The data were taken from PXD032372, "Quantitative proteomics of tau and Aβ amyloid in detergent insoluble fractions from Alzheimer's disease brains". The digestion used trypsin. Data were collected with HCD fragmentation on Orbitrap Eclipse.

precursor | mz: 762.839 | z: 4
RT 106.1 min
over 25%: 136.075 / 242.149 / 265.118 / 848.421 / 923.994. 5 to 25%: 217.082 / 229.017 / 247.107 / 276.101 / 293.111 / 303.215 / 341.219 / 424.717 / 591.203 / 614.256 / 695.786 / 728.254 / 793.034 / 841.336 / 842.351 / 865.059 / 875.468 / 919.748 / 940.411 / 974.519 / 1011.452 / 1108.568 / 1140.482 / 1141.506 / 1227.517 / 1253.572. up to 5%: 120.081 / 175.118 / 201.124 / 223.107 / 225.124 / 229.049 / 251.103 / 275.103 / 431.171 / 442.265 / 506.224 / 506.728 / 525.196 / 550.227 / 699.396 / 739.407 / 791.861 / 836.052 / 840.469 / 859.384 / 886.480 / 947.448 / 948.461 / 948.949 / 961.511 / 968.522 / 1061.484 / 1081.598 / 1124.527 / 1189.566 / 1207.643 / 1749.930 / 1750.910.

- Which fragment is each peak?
  136.075 Imm-Y | 265.118 a2 | 728.254 y5 | 1011.452 y8 | 1140.482 y9 | 293.111 b2 | 1253.572 y10 | 841.336 y6 | 940.411 y7 | 865.059 y22+++ | 793.034 y20+++ | 591.203 y4 | 276.101 y2-H2O | 431.171 y3 | 275.103 b2-H2O | 525.196 b4-H2O | 836.052 y21+++ | 506.728 y8++ 13C | 948.461 y15++ | 506.224 y8++ | 947.448 y8-CH4SO

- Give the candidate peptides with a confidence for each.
  EYYSEADASHC(+57.02)IQQILEAVLHC(+57.02)HQM(+15.99) (prob. 0.98)

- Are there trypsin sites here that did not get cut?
  It has none.

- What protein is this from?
  Calcium/calmodulin-dependent protein kinase type II subunit beta (CAMK2B, Q13554), residues 106 to 130 (not unique: other genes encoding it, 1).

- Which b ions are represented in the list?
  b2.